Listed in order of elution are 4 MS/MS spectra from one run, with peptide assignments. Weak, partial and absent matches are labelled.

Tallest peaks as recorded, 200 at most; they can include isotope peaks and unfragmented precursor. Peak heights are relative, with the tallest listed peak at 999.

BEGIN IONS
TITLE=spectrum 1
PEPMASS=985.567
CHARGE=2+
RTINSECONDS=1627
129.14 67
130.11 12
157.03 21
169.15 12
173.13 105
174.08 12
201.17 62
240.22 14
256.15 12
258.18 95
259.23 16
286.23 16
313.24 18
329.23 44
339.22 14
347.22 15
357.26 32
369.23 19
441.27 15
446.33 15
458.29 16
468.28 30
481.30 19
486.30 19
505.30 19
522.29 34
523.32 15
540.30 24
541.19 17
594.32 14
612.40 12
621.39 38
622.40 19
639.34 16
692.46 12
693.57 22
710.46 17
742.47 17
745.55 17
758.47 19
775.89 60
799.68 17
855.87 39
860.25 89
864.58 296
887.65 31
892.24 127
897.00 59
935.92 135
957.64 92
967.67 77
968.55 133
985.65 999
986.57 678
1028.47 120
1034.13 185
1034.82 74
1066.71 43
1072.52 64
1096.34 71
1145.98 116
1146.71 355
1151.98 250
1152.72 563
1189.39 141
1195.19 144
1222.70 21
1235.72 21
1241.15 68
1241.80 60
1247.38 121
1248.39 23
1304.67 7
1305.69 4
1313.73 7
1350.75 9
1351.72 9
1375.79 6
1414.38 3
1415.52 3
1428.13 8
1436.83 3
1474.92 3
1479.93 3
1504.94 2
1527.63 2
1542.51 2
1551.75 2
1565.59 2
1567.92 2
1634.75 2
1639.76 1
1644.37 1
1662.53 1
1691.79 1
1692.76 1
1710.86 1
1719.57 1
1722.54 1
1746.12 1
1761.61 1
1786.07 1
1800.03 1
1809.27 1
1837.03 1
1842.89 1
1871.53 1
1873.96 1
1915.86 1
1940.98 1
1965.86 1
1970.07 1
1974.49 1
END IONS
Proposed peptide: unknown

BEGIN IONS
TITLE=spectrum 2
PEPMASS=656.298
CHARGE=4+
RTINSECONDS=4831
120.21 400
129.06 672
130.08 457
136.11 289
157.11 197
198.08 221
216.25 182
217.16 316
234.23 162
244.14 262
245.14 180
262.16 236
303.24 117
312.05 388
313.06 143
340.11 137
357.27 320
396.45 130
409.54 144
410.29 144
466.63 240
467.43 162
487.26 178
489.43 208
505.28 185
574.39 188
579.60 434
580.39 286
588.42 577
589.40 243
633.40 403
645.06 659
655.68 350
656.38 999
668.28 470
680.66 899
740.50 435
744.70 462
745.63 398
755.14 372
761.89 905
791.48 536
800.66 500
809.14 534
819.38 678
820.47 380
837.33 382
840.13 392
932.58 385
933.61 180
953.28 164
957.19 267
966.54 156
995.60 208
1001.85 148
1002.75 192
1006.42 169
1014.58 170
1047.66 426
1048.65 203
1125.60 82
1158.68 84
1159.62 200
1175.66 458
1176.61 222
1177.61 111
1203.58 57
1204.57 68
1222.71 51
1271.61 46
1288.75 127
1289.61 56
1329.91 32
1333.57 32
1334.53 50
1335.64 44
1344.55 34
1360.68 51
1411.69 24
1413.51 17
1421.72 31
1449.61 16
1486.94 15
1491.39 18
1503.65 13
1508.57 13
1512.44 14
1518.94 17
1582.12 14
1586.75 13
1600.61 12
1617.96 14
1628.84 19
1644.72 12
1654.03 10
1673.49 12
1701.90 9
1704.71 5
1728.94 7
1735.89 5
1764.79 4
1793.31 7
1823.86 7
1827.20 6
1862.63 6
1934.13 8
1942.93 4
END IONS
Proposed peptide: none found

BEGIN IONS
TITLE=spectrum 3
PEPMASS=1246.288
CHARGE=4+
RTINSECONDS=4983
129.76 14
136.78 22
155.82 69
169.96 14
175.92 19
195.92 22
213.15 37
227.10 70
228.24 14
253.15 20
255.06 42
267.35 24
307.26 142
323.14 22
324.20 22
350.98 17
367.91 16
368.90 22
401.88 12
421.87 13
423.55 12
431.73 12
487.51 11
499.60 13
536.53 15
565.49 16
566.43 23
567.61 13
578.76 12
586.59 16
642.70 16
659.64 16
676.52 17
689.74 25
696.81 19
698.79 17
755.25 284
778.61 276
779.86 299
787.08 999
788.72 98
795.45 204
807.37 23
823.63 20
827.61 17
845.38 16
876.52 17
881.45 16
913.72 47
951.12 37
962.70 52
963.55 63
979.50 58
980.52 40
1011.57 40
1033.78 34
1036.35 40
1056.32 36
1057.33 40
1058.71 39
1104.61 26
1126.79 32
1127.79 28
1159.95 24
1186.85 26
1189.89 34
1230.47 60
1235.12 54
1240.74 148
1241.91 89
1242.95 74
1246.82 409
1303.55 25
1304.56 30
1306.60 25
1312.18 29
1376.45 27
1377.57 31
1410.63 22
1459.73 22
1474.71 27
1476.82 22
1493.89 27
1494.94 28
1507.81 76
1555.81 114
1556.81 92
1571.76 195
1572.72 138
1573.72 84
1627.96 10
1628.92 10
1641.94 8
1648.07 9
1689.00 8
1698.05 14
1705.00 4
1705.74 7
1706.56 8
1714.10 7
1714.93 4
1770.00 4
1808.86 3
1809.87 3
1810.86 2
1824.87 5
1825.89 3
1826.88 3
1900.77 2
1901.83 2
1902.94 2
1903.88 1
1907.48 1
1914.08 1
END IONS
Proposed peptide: unassigned

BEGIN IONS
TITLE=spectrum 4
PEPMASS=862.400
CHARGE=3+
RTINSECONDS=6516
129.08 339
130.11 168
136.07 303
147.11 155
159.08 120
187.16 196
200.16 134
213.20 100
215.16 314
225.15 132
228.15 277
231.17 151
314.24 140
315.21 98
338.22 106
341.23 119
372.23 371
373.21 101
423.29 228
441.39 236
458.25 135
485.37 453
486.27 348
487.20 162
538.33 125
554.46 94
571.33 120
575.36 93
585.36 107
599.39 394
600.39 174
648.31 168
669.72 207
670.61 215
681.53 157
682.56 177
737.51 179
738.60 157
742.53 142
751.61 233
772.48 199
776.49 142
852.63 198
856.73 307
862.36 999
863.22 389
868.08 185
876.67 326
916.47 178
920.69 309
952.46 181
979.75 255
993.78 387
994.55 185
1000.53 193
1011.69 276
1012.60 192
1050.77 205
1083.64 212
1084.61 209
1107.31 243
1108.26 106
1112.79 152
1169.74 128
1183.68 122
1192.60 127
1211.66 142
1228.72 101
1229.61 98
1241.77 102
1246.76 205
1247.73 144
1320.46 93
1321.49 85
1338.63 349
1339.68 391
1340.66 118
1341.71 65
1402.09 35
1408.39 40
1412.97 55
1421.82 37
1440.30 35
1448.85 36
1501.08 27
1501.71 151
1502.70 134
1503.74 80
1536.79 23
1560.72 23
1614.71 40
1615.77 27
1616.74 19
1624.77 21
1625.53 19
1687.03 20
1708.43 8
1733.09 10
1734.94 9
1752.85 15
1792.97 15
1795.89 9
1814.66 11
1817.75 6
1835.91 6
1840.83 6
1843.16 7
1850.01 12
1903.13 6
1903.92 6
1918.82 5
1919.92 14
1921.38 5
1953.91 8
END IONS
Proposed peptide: none found

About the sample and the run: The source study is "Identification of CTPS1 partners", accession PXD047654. The sample originates from Homo sapiens. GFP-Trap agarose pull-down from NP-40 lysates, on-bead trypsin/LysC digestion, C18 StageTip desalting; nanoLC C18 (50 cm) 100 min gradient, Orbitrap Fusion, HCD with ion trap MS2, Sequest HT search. Conditions of this sample: strain: HEK293T; material: cells; extract: GFP-Trap immunoprecipitate, on-bead tryptic digest. The protein sample was treated with trypsin for digestion. Instrument: Orbitrap Fusion; fragmentation: HCD. The fragment scans are low resolution (about ±0.5 m/z).